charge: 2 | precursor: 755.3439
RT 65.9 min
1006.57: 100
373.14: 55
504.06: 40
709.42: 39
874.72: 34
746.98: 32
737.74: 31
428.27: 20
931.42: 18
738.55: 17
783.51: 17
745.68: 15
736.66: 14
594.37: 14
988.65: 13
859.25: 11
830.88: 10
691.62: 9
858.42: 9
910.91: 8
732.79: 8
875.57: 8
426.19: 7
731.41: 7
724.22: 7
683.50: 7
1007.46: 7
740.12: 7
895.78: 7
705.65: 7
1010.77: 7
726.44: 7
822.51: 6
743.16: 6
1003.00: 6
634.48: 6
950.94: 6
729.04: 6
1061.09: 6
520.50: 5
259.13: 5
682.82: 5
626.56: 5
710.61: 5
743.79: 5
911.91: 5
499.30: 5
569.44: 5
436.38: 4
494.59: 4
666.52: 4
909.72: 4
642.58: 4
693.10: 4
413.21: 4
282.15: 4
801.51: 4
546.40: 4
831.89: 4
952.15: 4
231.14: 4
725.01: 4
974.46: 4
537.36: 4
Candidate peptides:
1. [-17.0265]-QFNMPSIDGTNFR	near certain
Modifications: cyclisation to pyroglutamate on the N-terminus | Formula: C66H96N18O21S | Matched intensity: 41% | Bonds covered: 8 of 12 | Source protein: Uncharacterized protein (Tb11.01.1600, Q383U6) | Residues: 142-154 | Precursor neutral mass: 1508.673 Da | Order not fixed by the main ion series: Q1-F2, P5-S6, N11-R13
Fragment ions: 231.14 [a(2)]; 259.13 [b(2)]; 373.14 [b(3)]; 436.38 [y(3)]; 504.06 [y(9)^2]; 537.36 [y(4)]; 594.37 [y(5)]; 709.42 [y(6)]; 710.61 [y(6)+i]; 783.51 [b(7)-H2O]; 801.51 [b(7)]; 822.51 [y(7)]; 1006.57 [y(9)]; 1007.46 [y(9)+i]

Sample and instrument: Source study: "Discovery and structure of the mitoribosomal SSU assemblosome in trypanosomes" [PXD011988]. The sample was prepared from Trypanosoma brucei brucei TREU927. Protein digestion was performed with trypsin. The instrument was LTQ Orbitrap Elite. The fragment scans are low resolution (about ±0.5 m/z).